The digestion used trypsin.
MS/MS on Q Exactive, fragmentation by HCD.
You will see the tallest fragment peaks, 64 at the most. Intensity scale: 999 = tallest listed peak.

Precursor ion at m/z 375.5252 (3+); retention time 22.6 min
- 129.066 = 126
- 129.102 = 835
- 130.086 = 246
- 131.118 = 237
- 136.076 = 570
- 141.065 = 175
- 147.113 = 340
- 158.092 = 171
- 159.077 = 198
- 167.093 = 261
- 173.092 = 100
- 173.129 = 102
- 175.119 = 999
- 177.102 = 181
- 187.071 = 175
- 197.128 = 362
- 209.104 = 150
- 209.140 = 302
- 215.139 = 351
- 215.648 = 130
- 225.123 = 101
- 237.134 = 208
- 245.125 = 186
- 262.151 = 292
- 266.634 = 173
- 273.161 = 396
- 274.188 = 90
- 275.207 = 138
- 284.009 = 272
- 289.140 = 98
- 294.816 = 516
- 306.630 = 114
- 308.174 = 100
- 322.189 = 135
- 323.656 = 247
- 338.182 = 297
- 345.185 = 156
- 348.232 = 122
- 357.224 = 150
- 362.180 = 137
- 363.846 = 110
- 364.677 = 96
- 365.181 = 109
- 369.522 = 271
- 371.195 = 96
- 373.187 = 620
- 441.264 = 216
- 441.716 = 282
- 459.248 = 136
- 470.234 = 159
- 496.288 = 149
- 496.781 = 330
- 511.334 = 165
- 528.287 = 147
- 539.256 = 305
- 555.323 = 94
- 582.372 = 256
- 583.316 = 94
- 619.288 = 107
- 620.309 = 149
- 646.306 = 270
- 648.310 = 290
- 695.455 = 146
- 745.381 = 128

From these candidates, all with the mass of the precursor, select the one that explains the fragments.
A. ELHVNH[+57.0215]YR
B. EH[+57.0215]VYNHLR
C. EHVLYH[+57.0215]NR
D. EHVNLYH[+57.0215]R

A
The b and y ions that match come to 8 for A, 1 for B, 3 for C and 2 for D.

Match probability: 0.90
Peaks accounted for:
m/z 136.076: immonium Y
m/z 158.092: y1-NH3
m/z 175.119: y1
m/z 215.139: a2
m/z 225.123: b2-H2O
m/z 266.634: y3^2+
m/z 294.816: y6^3+
m/z 323.656: y4^2+
m/z 338.182: y2
m/z 362.180: b3-H2O
m/z 364.677: y5-NH3^2+
m/z 369.522: prec-H2O^3+
m/z 373.187: y5^2+
m/z 441.716: y6^2+
m/z 646.306: y4
m/z 745.381: y5